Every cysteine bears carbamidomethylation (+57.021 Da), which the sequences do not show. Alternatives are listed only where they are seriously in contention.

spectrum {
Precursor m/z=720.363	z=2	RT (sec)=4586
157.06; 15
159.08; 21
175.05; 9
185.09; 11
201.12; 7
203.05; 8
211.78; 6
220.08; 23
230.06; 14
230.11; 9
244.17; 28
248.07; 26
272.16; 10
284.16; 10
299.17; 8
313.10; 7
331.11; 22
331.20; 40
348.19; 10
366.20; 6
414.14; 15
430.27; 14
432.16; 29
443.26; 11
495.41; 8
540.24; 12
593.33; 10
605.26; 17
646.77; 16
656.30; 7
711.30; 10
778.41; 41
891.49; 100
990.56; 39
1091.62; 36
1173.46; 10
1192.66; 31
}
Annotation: SP internal (185.09); TV internal (201.12); a2 (220.08); b2-H2O (230.06); y2 (244.17); b2 (248.07); VSP internal (284.16); INA internal (299.17); b3-H2O (331.11); y3 (331.20); y4 (430.27); b4-H2O (432.16); y5 (593.33); y7 (778.41); y8 (891.49); y9 (990.56); y10 (1091.62); y11 (1192.66)
Call: CSTTVINAYVSPK
How sure: confident, 99%
Next best: none
Mods: only the fixed ones; Formula: C62H102N16O21S; Monoisotopic mass: 1438.7126 Da; Share of listed intensity explained: 70%; Bond coverage: 9 of 12; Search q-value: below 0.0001; Protein match: N-methylhydantoinase A (hyuA, O66925); Precursor neutral mass: 1438.711 Da; Order not shown by the fragments: C1-S2, N7-A8, P12-K13

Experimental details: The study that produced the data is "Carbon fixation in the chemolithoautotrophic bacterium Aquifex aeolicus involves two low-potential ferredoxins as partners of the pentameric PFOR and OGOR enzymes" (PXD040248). Sample from Aquifex aeolicus. Recorded for this sample: strain: VF5; material: cells; medium: SME mineral medium with H2/CO2 and thiosulfate; time: late exponential phase; extract: soluble fraction. The proteins underwent trypsin digestion. The fragmentation method was HCD, and the measurements were made on Q Exactive.